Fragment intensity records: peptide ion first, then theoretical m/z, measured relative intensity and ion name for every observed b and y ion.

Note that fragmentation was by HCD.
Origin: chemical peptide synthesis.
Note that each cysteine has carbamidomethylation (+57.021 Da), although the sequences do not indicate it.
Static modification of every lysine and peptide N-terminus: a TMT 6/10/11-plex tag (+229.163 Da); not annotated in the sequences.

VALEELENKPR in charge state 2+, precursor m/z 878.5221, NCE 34
175.119	42	y1+
272.172	41	y2+
329.239	100	b1+
400.276	92	b2+
513.360	47	b3+
629.430	14	y3+
642.402	58	b4+
714.406	17	y10++
742.940	33	b9++
743.473	74	y4+
771.445	44	b5+
872.515	21	y5+
884.529	26	b6+
985.599	50	y6+
1013.572	30	b7+
1114.642	39	y7+
1243.684	44	y8+
1356.768	39	y9+
1427.806	94	y10+

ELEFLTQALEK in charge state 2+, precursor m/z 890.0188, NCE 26
359.213	55	b1+
376.276	96	y1+
472.297	36	b2+
505.318	52	y2+
601.339	86	b3+
618.402	42	y3+
689.440	58	y4+
748.408	56	b4+
817.498	38	y5+
861.492	96	b5+
918.546	100	y6+
962.540	39	b6+
1031.630	41	y7+
1090.598	32	b7+
1161.635	40	b8+
1178.698	64	y8+
1274.719	33	b9+
1307.741	32	y9+
1403.762	53	b10+
1420.825	34	y10+

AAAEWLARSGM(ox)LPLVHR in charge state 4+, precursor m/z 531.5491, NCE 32
156.593	1	y2++
175.119	42	y1+
206.127	3	y3++
301.207	8	b1+
311.195	23	y5++
312.178	16	y2+
372.244	14	b2+
411.246	47	y3+
443.282	28	b3+
524.330	44	y4+
549.817	5	b8++
572.324	64	b4+
591.332	4	y10++
593.333	5	b9++
621.383	100	y5+
621.843	51	b10++
626.851	16	y11++
650.359	11	b16+++
683.393	15	y12++
695.361	92	b11++
734.467	5	y6+
751.903	25	b12++
758.403	22	b5+
776.432	5	y13++
856.971	2	b14++
871.488	3	b6+

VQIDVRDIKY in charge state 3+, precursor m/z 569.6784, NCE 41
182.081	3	y1+
329.239	17	b1+
457.297	28	b2+
462.279	2	y5++
511.813	100	y6++
528.306	4	b7++
539.339	15	y2+
569.327	3	y7++
570.381	10	b3+
652.423	12	y3+
685.408	79	b4+
689.898	3	y9++
767.450	18	y4+
784.477	2	b5+
923.551	1	y5+

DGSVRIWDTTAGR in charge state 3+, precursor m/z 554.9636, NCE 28
175.119	26	y1+
232.140	4	y2+
303.178	6	y3+
345.197	16	b1+
372.714	35	b5++
402.219	4	b2+
403.693	1	y7++
404.225	10	y4+
429.256	5	b6++
489.251	30	b3+
505.273	90	y5+
522.295	6	b7++
538.286	3	y9++
579.809	100	b8++
587.820	3	y10++
588.319	17	b4+
620.300	38	y6+
630.333	11	b9++
631.336	3	y11++
659.847	51	y12++
680.857	23	b10++
716.375	18	b11++
744.886	27	b12++
806.379	39	y7+
919.463	21	y8+

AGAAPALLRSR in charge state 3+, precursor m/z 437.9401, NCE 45
175.119	29	y1+
262.151	17	y2+
266.172	2	y4++
301.207	14	b1+
322.714	2	y5++
358.229	55	b2+
406.759	15	y7++
418.252	2	y3+
429.266	100	b3+
442.277	4	y8++
477.796	1	y9++
500.303	78	b4+
506.307	3	y10++
531.336	4	y4+
597.356	5	b5+
644.420	3	y5+
668.393	11	b6+
715.457	4	y6+
781.477	2	b7+
812.510	8	y7+
883.547	1	y8+
894.561	1	b8+
1011.606	1	y10+

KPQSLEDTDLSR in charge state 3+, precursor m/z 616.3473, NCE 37
175.119	31	y1+
262.151	6	y2+
294.218	36	b1++
342.744	2	b2++
375.235	71	y3+
406.773	17	b3++
450.289	25	b4++
490.262	3	y4+
506.831	16	b5++
571.353	20	b6++
587.428	27	b1+
591.310	46	y5+
628.866	50	b7++
630.807	6	y11++
679.390	8	b8++
706.337	15	y6+
736.904	100	b9++
793.445	7	b10++
812.539	2	b3+
835.379	14	y7+
836.962	10	b11++
899.571	1	b4+
948.463	9	y8+
1035.495	19	y9+
1163.554	4	y10+
1260.607	58	y11+

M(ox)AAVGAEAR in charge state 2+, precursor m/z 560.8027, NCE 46
175.119	73	y1+
246.156	100	y2+
375.199	5	y3+
377.206	4	b1+
446.236	4	y4+
448.243	6	b2+
503.257	13	y5+
519.280	9	b3+
602.326	9	y6+
618.348	2	b4+
673.363	15	y7+
675.370	6	b5+
744.400	46	y8+
746.407	2	b6+

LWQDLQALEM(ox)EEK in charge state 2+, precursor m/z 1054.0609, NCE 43
343.254	100	b1+
376.276	42	y1+
505.318	27	y2+
529.334	34	b2+
634.361	13	y3+
657.392	20	b3+
772.419	78	b4+
885.503	17	b5+
1013.562	19	b6+
1084.599	13	b7+
1197.683	5	b8+
1326.725	2	b9+

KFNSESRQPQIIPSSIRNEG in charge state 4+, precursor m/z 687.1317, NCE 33
430.217	17	y8++
554.311	33	b10+++
592.005	50	b11+++
629.700	83	b12+++
830.962	17	b10++
859.427	100	y8+
887.504	33	b11++

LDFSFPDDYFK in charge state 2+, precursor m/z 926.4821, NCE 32
343.254	32	b1+
376.276	43	y1+
458.281	100	b2+
507.261	2	y6++
523.344	23	y2+
605.350	29	b3+
686.407	82	y3+
692.382	50	b4+
801.434	48	y4+
839.450	59	b5+
916.461	6	y5+
936.503	2	b6+
1013.514	86	y6+
1051.530	30	b7+
1160.583	18	y7+
1166.557	47	b8+
1247.615	18	y8+
1329.620	8	b9+
1394.683	27	y9+
1476.688	7	b10+
1509.710	16	y10+

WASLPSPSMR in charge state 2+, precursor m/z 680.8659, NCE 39
175.119	90	y1+
306.159	10	y2+
393.191	3	y3+
416.250	77	b1+
487.287	51	b2+
490.244	26	y4+
574.319	100	b3+
577.276	5	y5+
674.329	79	y6+
687.403	100	b4+
784.456	5	b5+
787.413	15	y7+
871.488	33	b6+
874.445	36	y8+
945.482	59	y9+
1055.572	8	b8+

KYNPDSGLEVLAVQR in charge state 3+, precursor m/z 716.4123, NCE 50
175.119	100	y1+
294.218	34	b1++
303.178	19	y2+
375.749	19	b2++
402.246	12	y3+
432.771	59	b3++
473.283	24	y4+
481.297	12	b4++
538.811	92	b5++
582.327	37	b6++
586.367	21	y5+
587.428	27	b1+
610.837	84	b7++
667.379	21	b8++
685.436	21	y6+
731.901	15	b9++
750.491	7	b2+
814.478	8	y7+
864.534	19	b3+
927.562	3	y8+
984.584	6	y9+
1071.616	16	y10+
1076.614	6	b5+
1186.643	2	y11+
1220.668	4	b7+
1283.695	3	y12+

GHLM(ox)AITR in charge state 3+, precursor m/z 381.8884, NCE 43
175.119	37	y1+
212.629	18	b2++
269.171	7	b3++
276.167	17	y2+
287.192	65	b1+
342.689	6	b4++
389.251	12	y3+
424.251	100	b2+
460.288	28	y4+
537.335	5	b3+